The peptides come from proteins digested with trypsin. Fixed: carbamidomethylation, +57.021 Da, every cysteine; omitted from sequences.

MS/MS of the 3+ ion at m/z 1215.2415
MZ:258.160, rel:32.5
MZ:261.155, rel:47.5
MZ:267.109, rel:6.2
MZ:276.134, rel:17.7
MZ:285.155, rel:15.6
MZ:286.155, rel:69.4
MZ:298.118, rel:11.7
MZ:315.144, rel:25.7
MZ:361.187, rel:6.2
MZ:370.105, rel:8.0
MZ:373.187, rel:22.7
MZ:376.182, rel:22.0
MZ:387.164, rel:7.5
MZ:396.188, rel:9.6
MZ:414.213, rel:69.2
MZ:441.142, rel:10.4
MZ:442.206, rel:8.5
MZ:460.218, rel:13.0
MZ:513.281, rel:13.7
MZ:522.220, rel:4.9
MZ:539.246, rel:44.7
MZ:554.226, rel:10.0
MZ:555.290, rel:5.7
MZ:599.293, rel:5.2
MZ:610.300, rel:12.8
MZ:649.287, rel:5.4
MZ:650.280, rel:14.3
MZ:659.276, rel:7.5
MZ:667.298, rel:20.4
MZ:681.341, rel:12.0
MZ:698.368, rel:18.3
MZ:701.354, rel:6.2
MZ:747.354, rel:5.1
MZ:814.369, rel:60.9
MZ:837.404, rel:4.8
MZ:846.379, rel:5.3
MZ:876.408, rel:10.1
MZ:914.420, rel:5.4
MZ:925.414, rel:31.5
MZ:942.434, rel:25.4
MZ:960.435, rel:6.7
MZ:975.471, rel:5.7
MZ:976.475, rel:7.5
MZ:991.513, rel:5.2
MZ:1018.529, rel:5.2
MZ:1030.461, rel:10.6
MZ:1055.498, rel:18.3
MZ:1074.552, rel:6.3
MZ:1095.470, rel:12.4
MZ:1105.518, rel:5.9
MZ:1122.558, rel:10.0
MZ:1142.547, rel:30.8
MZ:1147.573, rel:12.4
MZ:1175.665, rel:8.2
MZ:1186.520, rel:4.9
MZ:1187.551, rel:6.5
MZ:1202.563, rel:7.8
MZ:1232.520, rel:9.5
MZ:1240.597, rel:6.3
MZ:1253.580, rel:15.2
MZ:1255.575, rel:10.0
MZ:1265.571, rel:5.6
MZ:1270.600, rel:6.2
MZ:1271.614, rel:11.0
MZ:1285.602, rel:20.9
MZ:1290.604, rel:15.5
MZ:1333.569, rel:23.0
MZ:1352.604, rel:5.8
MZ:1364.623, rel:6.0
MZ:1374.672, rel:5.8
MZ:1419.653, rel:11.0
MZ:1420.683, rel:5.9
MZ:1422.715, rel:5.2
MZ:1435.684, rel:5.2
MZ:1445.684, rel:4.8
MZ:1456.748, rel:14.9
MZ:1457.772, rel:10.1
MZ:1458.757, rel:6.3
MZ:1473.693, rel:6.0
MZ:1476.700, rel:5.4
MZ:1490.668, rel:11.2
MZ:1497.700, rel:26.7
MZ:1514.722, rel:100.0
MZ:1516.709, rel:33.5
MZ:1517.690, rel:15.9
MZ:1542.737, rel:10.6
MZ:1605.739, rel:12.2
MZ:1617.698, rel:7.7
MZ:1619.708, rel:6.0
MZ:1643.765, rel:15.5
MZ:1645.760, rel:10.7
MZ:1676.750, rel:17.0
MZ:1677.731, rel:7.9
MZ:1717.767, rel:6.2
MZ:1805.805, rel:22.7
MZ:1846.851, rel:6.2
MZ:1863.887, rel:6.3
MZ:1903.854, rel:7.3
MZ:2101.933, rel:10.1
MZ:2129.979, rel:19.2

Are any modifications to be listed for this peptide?
No modifications to list.

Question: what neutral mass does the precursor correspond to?
First m/z − 1.00728, then × 3: 3642.703 Da.

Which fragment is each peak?
1514.722  y12
286.155  b2
414.213  b3
814.369  y6
261.155  y2
539.246  y4
258.160  a2
925.414  y7-NH3
1142.547  y9
1497.700  y12-NH3
315.144  WQ internal
942.434  y7
373.187  PFQ internal
376.182  y3
667.298  y5
2129.979  b18
698.368  b6
1055.498  y8
276.134  FQ internal
285.155  VNA internal
1643.765  y13
1253.580  y10-NH3
650.280  y5-NH3
513.281  b4
460.218  PFQS internal
610.300  b5-NH3
681.341  b6-NH3
1542.737  b13
2101.933  y17
1122.558  b10
554.226  FQYD internal
1187.551  b20 2+
1863.887  b16
1846.851  b16-NH3
1270.600  y10
267.109  HE internal
1364.623  y22-H2O 2+
1473.693  y24 2+
1105.518  b19-NH3 2+
649.287  y5-H2O
522.220  y4-NH3

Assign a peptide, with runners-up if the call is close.
VWQVNAVTHSYWASFSHEPFQSIQFQYDNK - secure

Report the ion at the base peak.
m/z 1514.722 = y12; the last 12 residues (PFQSIQFQYDNK), charge 1+.

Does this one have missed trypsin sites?
No missed sites.